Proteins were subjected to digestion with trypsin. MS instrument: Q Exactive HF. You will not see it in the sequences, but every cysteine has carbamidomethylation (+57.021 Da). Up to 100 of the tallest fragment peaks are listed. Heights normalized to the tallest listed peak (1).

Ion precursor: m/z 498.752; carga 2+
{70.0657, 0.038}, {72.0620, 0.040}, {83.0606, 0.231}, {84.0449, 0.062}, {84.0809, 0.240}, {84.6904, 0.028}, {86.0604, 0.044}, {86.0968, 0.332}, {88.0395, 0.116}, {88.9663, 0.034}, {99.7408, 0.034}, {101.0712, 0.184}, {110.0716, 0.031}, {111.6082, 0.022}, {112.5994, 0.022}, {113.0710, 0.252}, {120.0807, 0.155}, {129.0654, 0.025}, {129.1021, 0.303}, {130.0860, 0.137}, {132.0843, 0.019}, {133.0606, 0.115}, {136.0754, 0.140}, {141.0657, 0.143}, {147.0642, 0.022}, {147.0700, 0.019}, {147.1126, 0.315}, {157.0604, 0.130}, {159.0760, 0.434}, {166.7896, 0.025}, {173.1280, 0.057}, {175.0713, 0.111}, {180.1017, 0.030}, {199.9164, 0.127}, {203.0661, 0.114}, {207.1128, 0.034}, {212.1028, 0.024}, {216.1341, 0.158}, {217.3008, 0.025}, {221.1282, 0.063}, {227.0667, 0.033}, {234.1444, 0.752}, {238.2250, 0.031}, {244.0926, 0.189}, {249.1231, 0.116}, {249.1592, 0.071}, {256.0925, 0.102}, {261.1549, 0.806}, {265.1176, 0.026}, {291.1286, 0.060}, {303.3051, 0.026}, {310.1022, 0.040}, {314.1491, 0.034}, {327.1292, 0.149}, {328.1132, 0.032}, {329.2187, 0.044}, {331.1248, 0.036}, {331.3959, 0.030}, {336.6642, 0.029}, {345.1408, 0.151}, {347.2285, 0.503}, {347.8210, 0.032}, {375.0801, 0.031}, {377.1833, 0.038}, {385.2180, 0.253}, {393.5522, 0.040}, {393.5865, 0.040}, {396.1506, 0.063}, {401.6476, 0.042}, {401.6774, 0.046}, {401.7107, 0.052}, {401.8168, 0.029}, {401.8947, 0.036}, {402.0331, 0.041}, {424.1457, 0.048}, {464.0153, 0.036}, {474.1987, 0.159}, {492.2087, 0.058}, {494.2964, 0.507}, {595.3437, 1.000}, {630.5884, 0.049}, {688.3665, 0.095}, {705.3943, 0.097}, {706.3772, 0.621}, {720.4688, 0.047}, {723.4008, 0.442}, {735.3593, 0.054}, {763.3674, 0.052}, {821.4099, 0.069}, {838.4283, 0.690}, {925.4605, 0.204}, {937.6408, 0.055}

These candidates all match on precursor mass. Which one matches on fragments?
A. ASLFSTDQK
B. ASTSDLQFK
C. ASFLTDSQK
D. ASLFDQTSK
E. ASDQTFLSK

Chosen: E (ASDQTFLSK).

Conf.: secure, 99%
Peak identities:
  147.11 y1
  234.14 y2
  347.23 y3
  494.30 y4
  595.34 y5
  723.40 y6
  838.43 y7
  925.46 y8
  159.08 b2
  763.37 b7
  129.10 y1-H2O
  130.09 y1-NH3
  216.13 y2-H2O
  329.22 y3-H2O
  705.39 y6-H2O
  706.38 y6-NH3
  821.41 y7-NH3
  141.07 b2-H2O
  256.09 b3-H2O
  175.07 int SD-CO
  203.07 int SD
  221.13 int TF-CO
  244.09 int DQ
  249.12 int TF
  327.13 int DQT-H2O
  331.12 int SDQ
  345.14 int DQT
  377.18 int QTF
  492.21 int DQTF
  84.04 immonium Q-NH3
  84.08 immonium K-NH3
  86.10 immonium L/I
  88.04 immonium D
  101.07 immonium Q
  120.08 immonium F